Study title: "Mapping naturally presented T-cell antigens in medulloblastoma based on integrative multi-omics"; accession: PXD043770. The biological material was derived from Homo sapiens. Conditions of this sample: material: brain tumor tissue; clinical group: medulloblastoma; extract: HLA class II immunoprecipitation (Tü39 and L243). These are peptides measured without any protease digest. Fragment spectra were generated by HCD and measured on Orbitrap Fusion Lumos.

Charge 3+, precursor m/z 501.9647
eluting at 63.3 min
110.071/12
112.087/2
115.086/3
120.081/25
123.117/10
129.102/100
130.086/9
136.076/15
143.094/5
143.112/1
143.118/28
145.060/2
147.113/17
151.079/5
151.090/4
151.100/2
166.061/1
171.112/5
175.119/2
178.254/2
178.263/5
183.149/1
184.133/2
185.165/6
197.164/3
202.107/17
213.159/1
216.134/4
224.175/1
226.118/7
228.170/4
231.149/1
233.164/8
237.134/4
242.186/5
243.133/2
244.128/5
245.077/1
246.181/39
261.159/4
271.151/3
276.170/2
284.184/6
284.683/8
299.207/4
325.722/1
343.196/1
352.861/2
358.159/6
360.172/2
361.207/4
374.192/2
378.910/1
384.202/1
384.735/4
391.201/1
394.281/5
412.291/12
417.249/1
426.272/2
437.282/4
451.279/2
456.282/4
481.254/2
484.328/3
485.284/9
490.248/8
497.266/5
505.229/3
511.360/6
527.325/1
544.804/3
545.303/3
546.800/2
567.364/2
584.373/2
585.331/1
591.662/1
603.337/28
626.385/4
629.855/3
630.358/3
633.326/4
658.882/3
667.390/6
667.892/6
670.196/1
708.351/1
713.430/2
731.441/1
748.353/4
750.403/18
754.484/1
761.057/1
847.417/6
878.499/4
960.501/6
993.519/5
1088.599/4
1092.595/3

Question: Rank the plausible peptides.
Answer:
1. GLKLVDKFLEDVK (prob. 99%)

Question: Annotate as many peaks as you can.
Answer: 147.113 (y1); 246.181 (y2); 361.207 (y3); 490.248 (y4); 603.337 (y5); 750.403 (y6); 878.499 (y7); 993.519 (y8); 497.266 (y8++); 1092.595 (y9); 546.800 (y9++); 667.390 (y11++); 171.112 (b2); 299.207 (b3); 412.291 (b4); 511.360 (b5); 626.385 (b6); 754.484 (b7); 451.279 (b8++); 629.855 (b11++); 129.102 (y1-H2O); 130.086 (y1-NH3); 228.170 (y2-H2O); 343.196 (y3-H2O); 658.882 (y11-NH3++); 394.281 (b4-H2O); 143.118 (a2); 185.165 (internal LV-CO); 213.159 (internal LV); 216.134 (internal DK-CO); 233.164 (internal FL-CO); 242.186 (internal LK); 243.133 (internal LE); 244.128 (internal DK); 245.077 (internal ED); 261.159 (internal FL); 276.170 (internal KF); 358.159 (internal LED); 456.282 (internal KLVD); 505.229 (internal FLED); 120.081 (F immonium); 630.358 (b11++ isotope); 667.892 (y11++ isotope)

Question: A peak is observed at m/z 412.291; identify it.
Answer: m/z 412.291 is identified as b4, representing the first 4 residues (GLKL), charge 1+.